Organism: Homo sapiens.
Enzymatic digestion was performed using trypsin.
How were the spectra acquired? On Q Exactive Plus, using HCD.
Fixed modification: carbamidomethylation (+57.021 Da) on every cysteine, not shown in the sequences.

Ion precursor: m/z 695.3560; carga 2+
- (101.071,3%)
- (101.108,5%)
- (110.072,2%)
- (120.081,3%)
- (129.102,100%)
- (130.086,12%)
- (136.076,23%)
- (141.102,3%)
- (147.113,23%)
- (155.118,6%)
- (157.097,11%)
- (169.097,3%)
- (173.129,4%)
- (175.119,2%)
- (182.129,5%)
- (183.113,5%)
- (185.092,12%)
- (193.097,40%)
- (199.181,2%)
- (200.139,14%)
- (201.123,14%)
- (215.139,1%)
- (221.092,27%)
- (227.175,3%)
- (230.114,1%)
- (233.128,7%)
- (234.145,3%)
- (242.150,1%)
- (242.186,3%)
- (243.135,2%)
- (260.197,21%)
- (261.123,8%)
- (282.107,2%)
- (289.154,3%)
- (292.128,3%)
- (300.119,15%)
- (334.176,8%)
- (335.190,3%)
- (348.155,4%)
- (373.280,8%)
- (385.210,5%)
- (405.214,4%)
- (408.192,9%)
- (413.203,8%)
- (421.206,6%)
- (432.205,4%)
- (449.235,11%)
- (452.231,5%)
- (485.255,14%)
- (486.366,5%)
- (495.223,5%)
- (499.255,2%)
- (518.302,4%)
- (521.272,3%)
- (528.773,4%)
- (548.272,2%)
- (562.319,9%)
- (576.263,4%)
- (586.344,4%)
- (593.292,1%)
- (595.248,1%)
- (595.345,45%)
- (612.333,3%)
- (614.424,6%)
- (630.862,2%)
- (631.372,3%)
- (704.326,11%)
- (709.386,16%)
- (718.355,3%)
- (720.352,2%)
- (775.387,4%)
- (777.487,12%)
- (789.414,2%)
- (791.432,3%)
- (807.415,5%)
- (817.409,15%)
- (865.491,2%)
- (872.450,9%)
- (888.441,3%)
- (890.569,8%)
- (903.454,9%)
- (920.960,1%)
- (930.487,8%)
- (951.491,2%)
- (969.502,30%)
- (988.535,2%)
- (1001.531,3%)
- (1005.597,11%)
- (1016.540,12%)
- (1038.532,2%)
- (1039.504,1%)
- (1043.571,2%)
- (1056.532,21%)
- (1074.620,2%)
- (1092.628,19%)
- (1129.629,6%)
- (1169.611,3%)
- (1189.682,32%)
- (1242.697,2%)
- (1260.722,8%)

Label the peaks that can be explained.
101.11  imm. K
120.08  imm. F
129.10  y1-18
130.09  y1-17
136.08  imm. Y
147.11  y1
193.10  a2
221.09  b2
234.15  y2
334.18  b3
335.19  y3
348.16  internal SPY
408.19  internal PYF
421.21  b4
432.21  y4-17
449.24  y4
485.26  y8^2
495.22  internal SPYF
521.27  internal PYFI
528.77  y9^2
562.32  y5
709.39  y6
872.45  y7
951.49  y8-18
969.50  y8
1038.53  y9-18
1039.50  y9-17
1056.53  y9
1169.61  y10

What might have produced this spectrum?
GYISPYFINTSK
Confidence in the match: 0.99
Likely co-fragmented peptide: KAPSDLYQIILK, charge 2, m/z 694.91; its peaks: b2 200.14, y2 260.20, y3 373.28, y4 486.37, b6 612.33, y5 614.42, y6 777.49, y7 890.57, b8 903.45, y8 1005.60, b9 1016.54, y9 1092.63, b10 1129.63, y10 1189.68, y11 1260.72